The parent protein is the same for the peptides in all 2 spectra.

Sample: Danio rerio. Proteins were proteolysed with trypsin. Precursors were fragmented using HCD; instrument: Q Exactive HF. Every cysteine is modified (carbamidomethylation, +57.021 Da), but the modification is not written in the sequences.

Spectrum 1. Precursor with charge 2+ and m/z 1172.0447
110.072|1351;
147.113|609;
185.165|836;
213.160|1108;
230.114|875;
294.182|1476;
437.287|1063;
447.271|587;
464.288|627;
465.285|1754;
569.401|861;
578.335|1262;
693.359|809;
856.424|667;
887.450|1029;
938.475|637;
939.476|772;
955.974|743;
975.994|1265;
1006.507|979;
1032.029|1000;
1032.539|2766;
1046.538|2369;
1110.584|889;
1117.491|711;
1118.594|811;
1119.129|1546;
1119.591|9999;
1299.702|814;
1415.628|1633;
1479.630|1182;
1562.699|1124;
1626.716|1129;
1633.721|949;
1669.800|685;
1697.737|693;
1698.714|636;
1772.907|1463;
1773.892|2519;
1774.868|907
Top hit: VLTQGFAFSM(ox)QNM(ox)YDNGIFK
Confidence in the match: 0.99
Explained peaks: 147.113 [y1]; 294.182 [y2]; 464.288 [y4]; 578.335 [y5]; 693.359 [y6]; 856.424 [y7]; 1117.491 [y9]; 1479.630 [y12]; 1697.737 [y14]; 213.160 [b2]; 1415.628 [y12-CH4SO]; 1562.699 [y13-CH4SO]; 1633.721 [b14-NH3]; 185.165 [a2]

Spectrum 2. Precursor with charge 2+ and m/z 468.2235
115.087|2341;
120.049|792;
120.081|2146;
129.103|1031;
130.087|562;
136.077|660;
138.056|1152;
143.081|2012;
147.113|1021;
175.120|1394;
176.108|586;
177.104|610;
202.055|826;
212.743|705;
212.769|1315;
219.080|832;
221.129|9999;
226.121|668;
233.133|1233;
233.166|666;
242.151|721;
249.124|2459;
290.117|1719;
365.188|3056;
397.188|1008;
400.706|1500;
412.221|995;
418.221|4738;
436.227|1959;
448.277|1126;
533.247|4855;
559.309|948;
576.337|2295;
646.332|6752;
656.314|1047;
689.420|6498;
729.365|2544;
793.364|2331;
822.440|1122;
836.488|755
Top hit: AAM(ox)LDGWR
Confidence in the match: 0.99
Explained peaks: 175.120 [y1]; 418.221 [y3]; 533.247 [y4]; 646.332 [y5]; 793.364 [y6]; 397.188 [y6++]; 143.081 [b2]; 290.117 [b3]; 729.365 [y6-CH4SO]; 365.188 [y6-CH4SO++]; 226.121 [b3-CH4SO]; 115.087 [a2]; 436.227 [precursor-CH4SO++]

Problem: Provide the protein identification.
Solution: NAD(P)H dehydrogenase [quinone] 1 (nqo1, A0A2R8PW65).

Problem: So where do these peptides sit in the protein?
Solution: VLTQGFAFSMQNMYDNGIFK (134-153), AAMLDGWR (216-223).

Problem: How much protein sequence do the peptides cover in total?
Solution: Coverage by residue: 28 of 289 (10%).